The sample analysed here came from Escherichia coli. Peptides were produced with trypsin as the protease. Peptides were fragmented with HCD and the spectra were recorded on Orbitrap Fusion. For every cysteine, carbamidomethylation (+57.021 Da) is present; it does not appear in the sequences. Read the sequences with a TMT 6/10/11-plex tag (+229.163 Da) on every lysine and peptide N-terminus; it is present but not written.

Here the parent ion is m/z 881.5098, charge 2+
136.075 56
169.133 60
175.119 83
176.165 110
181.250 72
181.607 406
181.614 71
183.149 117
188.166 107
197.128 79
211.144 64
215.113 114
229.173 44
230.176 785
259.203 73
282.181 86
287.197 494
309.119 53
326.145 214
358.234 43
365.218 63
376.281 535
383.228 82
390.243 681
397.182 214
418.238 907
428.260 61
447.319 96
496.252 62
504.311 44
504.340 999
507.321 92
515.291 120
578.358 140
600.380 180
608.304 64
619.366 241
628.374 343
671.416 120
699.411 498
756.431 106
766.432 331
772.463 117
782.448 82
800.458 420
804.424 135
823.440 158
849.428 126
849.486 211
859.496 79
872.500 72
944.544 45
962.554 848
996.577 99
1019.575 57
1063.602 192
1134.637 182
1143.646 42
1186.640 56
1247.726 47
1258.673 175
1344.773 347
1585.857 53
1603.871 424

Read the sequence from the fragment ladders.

Precursor m/z = 881.5098, charge = 2+, neutral mass = 1761.005 Da.

Starting from water plus a proton (19.018), the y series reads from the C-terminus:
y1 376.281: +357.263 = K(+229.16)
y2 447.319: +71.038 = A
y3 504.340: +57.021 = G
y4 619.366: +115.026 = D
y5 766.432: +147.066 = F
y7 962.554: +196.122 = possibly P + V (order not shown)
y8 1063.602: +101.048 = T
y9 1134.637: +71.035 = A
y10 1247.726: +113.089 = L/I
y11 1344.773: +97.047 = P
From the final y ion to the full peptide (MH+): 417.24 = possibly G + M, or S + T, after taking off the terminal +229.16 (order not shown)

b ladder as read from the N-terminus, with a proton (1.007) as the base:
b1 287.197: +286.190 = G with the terminal +229.16
b2 418.238: +131.041 = M
b3 515.291: +97.053 = P
b4 628.374: +113.083 = L/I
b5 699.411: +71.037 = A
b6 800.458: +101.047 = T
b8 996.577: +196.119 = possibly P + V (order not shown)
b9 1143.646: +147.069 = F
b10 1258.673: +115.027 = D
From the final b ion to the full peptide (MH+, water subtracted): 485.33 = possibly K(+229.16) + Q (order not shown)

The steps fix GMPLAT{196.119}FDGAK, where a mass stands for residues that they leave open. Each L may be isoleucine.

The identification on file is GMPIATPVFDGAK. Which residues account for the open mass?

196.119: PV, 196.121 by calculation
Its calculated mass is 1760.990 Da, and the precursor gives 1761.005.

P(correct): 0.99
Fragment ions: 376.281 y1, 447.319 y2, 504.340 y3, 619.366 y4, 766.432 y5, 962.554 y7, 1063.602 y8, 1134.637 y9, 1247.726 y10, 1344.773 y11, 287.197 b1, 418.238 b2, 515.291 b3, 628.374 b4, 699.411 b5, 800.458 b6, 996.577 b8, 1143.646 b9, 1258.673 b10, 944.544 y7-H2O, 782.448 b6-H2O, 259.203 a1, 390.243 a2, 600.380 a4, 671.416 a5, 772.463 a6, 872.500 prec-H2O++, 169.133 internal-PV-CO, 183.149 internal-PI-CO, 197.128 internal-PV, 211.144 internal-PI, 282.181 internal-PIA, 383.228 internal-PIAT